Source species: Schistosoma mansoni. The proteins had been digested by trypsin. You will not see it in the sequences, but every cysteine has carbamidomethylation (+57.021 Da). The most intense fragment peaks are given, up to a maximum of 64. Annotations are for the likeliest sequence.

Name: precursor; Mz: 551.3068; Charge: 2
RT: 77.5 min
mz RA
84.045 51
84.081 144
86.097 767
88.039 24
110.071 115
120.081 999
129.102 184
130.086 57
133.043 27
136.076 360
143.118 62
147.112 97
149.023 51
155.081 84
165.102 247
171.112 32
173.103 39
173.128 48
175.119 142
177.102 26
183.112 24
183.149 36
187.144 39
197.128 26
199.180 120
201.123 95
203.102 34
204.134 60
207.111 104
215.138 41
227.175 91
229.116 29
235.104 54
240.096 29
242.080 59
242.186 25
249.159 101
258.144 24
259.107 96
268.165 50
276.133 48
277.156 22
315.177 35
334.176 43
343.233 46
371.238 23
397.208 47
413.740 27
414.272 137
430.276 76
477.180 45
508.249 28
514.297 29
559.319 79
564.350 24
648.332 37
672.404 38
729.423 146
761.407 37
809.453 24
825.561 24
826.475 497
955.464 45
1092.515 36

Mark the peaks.
m/z 175.119: y1+
m/z 430.276: y4+
m/z 559.319: y5+
m/z 672.404: y6+
m/z 729.423: y7+
m/z 826.475: y8+
m/z 413.740: y8++
m/z 276.133: b2+
m/z 809.453: y8-NH3+
m/z 259.107: b2-NH3+
m/z 143.118: internal GI-CO
m/z 155.081: internal PG
m/z 171.112: internal GI
m/z 268.165: internal PGI
m/z 397.208: internal PGIE
m/z 84.045: imm E-H2O
m/z 86.097: imm L/I
m/z 120.081: imm F

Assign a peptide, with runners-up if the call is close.
FQPGIELAAR
Assignment confidence: confident, 99%